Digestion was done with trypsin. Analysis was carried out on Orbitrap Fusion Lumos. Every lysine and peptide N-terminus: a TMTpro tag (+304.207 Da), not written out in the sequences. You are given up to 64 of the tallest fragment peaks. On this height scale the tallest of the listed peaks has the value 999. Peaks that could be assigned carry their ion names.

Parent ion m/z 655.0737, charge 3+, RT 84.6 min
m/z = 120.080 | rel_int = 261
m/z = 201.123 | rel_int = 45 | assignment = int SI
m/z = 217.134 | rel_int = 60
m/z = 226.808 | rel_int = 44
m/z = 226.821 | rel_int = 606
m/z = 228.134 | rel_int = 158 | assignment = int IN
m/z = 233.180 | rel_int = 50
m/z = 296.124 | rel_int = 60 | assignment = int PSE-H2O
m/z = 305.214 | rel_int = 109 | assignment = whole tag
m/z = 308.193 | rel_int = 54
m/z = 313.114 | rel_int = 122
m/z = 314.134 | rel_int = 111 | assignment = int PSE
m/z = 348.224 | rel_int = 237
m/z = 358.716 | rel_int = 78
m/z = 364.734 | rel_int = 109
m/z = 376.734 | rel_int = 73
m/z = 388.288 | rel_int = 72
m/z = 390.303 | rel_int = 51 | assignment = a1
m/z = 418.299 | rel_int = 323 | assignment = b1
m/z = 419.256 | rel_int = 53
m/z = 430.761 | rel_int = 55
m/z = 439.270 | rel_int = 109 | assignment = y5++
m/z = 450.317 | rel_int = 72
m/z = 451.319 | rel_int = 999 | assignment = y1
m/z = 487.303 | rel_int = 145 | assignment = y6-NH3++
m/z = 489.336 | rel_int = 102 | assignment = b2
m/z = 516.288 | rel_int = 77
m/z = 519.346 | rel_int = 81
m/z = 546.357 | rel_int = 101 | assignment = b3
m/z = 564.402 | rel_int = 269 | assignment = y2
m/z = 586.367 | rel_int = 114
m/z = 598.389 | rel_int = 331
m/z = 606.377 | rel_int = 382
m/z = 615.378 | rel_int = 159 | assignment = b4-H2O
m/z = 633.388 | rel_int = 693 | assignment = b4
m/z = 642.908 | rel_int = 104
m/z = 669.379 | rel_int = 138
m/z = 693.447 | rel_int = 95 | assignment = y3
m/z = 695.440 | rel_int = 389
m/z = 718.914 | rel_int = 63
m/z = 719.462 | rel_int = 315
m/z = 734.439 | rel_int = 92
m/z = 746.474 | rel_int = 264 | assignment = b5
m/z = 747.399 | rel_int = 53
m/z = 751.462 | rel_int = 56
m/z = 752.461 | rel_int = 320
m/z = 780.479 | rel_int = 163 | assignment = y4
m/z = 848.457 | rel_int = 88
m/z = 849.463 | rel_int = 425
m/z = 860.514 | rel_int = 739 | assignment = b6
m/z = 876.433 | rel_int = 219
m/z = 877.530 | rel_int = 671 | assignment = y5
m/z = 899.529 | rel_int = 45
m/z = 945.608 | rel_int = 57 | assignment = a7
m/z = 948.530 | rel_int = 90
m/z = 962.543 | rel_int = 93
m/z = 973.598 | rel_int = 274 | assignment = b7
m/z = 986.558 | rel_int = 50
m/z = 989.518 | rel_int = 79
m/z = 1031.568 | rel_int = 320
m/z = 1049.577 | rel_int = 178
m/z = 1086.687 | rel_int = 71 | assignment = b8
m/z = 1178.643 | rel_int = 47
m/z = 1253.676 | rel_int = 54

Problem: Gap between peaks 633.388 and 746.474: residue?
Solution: That is a gap of 113.086, so it matches leucine or isoleucine (L/I) (residue mass 113.084).

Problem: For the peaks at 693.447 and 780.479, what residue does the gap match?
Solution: Gap: 87.032 | Match: serine (S) | Residue mass: 87.032

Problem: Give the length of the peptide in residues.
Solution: Peptide length = 13 residues.

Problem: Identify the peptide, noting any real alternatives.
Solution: IAGSINLLPSEIK
Confidence: 99%